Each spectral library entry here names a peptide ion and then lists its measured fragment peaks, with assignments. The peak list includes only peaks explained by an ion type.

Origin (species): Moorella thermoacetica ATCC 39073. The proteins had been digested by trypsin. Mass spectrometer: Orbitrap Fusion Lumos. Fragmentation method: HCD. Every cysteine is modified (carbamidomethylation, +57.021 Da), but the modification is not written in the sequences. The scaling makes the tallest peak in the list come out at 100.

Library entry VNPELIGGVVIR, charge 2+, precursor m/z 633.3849
175.12 18 y(1)
186.12 4 a(2)
197.09 9 b(2)-NH3
199.11 19 int. PE-CO
212.10 4 int. NP
214.12 18 b(2)
227.10 48 int. PE
340.19 43 int. PEL
341.15 4 int. NPE
387.27 4 y(3)
423.19 8 b(4)-NH3
440.21 5 b(4)
453.27 6 int. PELI
517.82 6 y(10)-H2O^2+
526.83 43 y(10)^2+
536.27 6 b(5)-NH3
543.36 15 y(5)
600.38 100 y(6)
713.47 74 y(7)
826.55 69 y(8)
955.60 25 y(9)
1052.65 78 y(10)
Estimated probability: 0.99

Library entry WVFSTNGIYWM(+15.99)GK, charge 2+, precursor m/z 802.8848
120.08 44 Imm-F
129.10 21 y(1)-H2O
130.09 10 y(1)-NH3
136.08 36 Imm-Y
147.11 18 y(1)
159.09 33 Imm-W
258.16 100 a(2)
286.16 32 b(2)
287.17 9 y(3)-CH4SO
351.17 17 y(3)
473.25 16 y(4)-CH4SO
537.25 26 y(4)
636.32 26 y(5)-CH4SO
700.31 30 y(5)
984.47 13 y(8)
1085.52 10 y(9)
1108.55 16 y(10)-CH4SO
1172.54 14 y(10)
1319.62 24 y(11)
Estimated probability: 0.99

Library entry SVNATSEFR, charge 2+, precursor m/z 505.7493
158.09 13 y(1)-NH3
159.11 100 a(2)
169.10 5 b(2)-H2O
175.12 30 y(1)
186.09 6 int. NA
187.11 18 b(2)
214.12 2 int. VN
301.15 11 b(3)
305.16 4 y(2)-NH3
322.19 19 y(2)
403.69 2 y(7)-H2O^2+
451.23 4 y(3)
538.26 21 y(4)
639.31 43 y(5)
692.33 3 y(6)-H2O
710.35 27 y(6)
806.38 8 y(7)-H2O
807.36 18 y(7)-NH3
824.39 99 y(7)
Estimated probability: 0.99